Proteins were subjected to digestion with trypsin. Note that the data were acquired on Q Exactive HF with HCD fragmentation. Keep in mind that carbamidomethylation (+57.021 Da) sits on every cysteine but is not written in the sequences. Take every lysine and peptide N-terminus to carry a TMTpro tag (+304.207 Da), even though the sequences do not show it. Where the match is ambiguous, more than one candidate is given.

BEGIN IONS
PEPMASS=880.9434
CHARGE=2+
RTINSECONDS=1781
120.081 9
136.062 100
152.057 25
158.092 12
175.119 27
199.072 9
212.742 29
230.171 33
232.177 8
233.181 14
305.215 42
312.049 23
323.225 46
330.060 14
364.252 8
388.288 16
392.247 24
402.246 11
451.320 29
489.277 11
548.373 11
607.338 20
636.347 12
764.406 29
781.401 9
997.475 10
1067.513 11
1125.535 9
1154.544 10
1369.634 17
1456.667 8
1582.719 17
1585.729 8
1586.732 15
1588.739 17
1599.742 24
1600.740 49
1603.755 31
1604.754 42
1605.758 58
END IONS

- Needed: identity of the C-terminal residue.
  Arginine, written R.

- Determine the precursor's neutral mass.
  The value is 1759.872 Da, the product of (m/z − 1.00728) and 2.

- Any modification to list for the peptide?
  Yes. To report: deamidation on Q7.

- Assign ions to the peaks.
  175.119 is y1, 402.246 is y4, 489.277 is y5, 636.347 is y6, 764.406 is y7, 1067.513 is y10, 1154.544 is y11, 1369.634 is y13, 392.247 is b1, 607.338 is b3, 781.401 is b5, 997.475 is b7, 1125.535 is b8, 158.092 is y1-NH3, 364.252 is a1, 120.081 is immonium F, 305.215 is tag ion

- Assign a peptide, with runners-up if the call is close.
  {"SSQSSSQ[+0.9840]QFSGIGR": "confident"}

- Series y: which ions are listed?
  y1, y4, y5, y6, y7, y10, y11 and y13.

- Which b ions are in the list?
  b1, b3, b5, b7 and b8.

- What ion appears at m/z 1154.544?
  The ion observed at m/z 1154.544 is y11. It represents the last 11 residues (SSSQQFSGIGR), charge 1+.